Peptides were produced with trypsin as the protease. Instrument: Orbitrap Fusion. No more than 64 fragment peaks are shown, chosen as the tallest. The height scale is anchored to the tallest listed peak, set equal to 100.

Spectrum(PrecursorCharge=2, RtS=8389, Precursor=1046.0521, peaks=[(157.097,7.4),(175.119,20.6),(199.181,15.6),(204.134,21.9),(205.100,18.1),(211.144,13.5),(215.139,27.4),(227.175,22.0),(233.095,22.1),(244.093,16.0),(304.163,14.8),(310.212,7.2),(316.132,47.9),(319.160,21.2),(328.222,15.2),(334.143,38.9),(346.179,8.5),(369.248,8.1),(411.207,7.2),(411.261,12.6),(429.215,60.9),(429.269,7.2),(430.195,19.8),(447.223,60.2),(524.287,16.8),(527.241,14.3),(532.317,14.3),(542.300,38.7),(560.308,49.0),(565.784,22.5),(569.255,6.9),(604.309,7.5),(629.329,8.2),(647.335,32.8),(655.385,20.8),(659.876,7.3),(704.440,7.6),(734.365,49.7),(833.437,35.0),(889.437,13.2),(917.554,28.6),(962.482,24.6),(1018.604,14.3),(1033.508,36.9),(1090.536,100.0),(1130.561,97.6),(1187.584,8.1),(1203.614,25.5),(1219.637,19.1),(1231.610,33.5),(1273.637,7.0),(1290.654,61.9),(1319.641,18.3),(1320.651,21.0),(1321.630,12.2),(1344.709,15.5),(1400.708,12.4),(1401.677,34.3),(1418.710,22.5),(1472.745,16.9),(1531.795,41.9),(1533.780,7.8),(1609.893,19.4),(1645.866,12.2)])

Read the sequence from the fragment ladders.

The precursor's neutral mass is 2090.090 Da, given m/z 1046.0521 and charge 2+.

y ions in order from the C-terminus, measured from water plus a proton (19.018):
y2 204.134: +185.116 = a mass that would fit G + K
y3 319.160: +115.026 = D
y(n) 647.335: +328.175 = a gap (residues unknown)
y(n) 734.365: +87.030 = S
y(n) 833.437: +99.072 = V
y(n) 962.482: +129.045 = E
y(n) 1033.508: +71.026 = A
y(n) 1090.536: +57.028 = G
y(n) 1203.614: +113.078 = L/I
y(n) 1290.654: +87.040 = S
y(n) 1418.710: +128.056 = Q
Last y -> MH+ (whole peptide): 672.39 = a gap (residues unknown)

b series, N-terminal end first, starting from the mass of a proton (1.007):
b2 233.095: +232.088 = a mass that would fit M + T
b3 334.143: +101.048 = T
b4 447.223: +113.080 = L/I
b5 560.308: +113.085 = L/I
b(n) 1531.795: +971.487 = a gap (residues unknown)

The complement of y 1418.710 lies 113.09 from b 560.308: L/I
The complement of y 647.335 lies 87.03 from b 1531.795: S
The complement of y 319.160 lies 241.15 from b 1531.795: a mass that would fit L/I + Q

Together the steps give {232.088}TLLLQSLGAEVSS{241.15}D{185.116}, with each open stretch written as its mass. I and L are not distinguished.

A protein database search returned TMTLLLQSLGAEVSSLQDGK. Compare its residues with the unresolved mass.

The gap of 232.088 is TM, calculated 232.088.
The gap of 241.15 is LQ, calculated 241.143.
The gap of 185.116 is GK, calculated 185.116.
Its calculated mass is 2090.093 Da, and the precursor gives 2090.090.

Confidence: near certain, 98%
Ion assignments:
204.134 y2+ +GK
319.160 y3+ +D
647.335 y6+ +SLQ
734.365 y7+ +S
833.437 y8+ +V
962.482 y9+ +E
1033.508 y10+ +A
1090.536 y11+ +G
1203.614 y12+ +L
1290.654 y13+ +S
1418.710 y14+ +Q
233.095 b2+ +TM
334.143 b3+ +T
447.223 b4+ +L
560.308 b5+ +L
1531.795 b15+
430.195 y4-NH3+
629.329 y6-H2O+
1273.637 y13-NH3+
1400.708 y14-H2O+
1401.677 y14-NH3+
316.132 b3-H2O+
429.215 b4-H2O+
542.300 b5-H2O+
655.385 b6-H2O+
205.100 a2+
532.317 a5+
199.181 internal-LL-CO
215.139 internal-TL
227.175 internal-LL
244.093 internal-QD
310.212 internal-TLL-H2O
328.222 internal-TLL
346.179 internal-MTL